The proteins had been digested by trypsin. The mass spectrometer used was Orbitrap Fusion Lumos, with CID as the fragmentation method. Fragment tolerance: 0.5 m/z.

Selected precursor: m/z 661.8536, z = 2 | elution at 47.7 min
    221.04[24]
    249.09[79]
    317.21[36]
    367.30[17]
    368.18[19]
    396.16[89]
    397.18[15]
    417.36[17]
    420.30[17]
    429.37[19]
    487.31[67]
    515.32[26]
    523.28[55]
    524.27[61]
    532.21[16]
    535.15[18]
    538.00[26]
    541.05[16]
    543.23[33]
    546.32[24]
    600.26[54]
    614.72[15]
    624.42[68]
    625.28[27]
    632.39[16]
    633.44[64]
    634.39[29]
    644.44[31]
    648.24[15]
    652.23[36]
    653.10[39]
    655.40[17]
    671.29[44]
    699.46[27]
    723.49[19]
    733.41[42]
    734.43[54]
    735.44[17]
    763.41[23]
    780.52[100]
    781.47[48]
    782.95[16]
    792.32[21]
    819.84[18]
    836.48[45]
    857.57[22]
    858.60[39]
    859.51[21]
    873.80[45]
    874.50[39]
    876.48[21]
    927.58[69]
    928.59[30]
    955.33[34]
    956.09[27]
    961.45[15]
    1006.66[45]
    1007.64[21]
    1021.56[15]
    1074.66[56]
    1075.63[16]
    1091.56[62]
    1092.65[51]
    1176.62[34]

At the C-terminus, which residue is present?
K, lysine.

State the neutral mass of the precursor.
M = (m/z − 1.00728) × 2 = 1321.693 Da.

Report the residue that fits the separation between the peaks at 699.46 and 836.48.
The residue matching the gap of 137.02 is histidine (H), residue mass 137.06.

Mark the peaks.
y3 +GLK	317.21
y5 +GI	487.31
y6 +H	624.42
y7 +V	723.49
y8 +G	780.52
y9 +F	927.58
y10 +F	1074.66
y10++	538.00
b2 +(pyro)-QH	249.09
b3 +F	396.16
b4 +F	543.23
b5 +G	600.26
b6 +V	699.46
b7 +H	836.48
b9 +GI	1006.66
b11 +GL	1176.62
b8-NH3	876.48
a2	221.04
a3	368.18
a4	515.32
precursor-H2O++	653.10
b3 iso1	397.18
y6 iso1	625.28
y8 iso1	781.47
y9 iso1	928.59
b9 iso1	1007.64
y10 iso1	1075.63

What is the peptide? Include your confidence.
(pyro)-QHFFGVHGIGLK - 99%

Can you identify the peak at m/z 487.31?
What appears at m/z 487.31 is y5, namely the last 5 residues (GIGLK), charge 1+.

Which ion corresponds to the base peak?
m/z 780.52 is y8: the last 8 residues (GVHGIGLK), charge 1+.

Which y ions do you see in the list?
y3, y5, y6, y7, y8, y9 and y10.

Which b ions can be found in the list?
b2, b3, b4, b5, b6, b7, b9 and b11.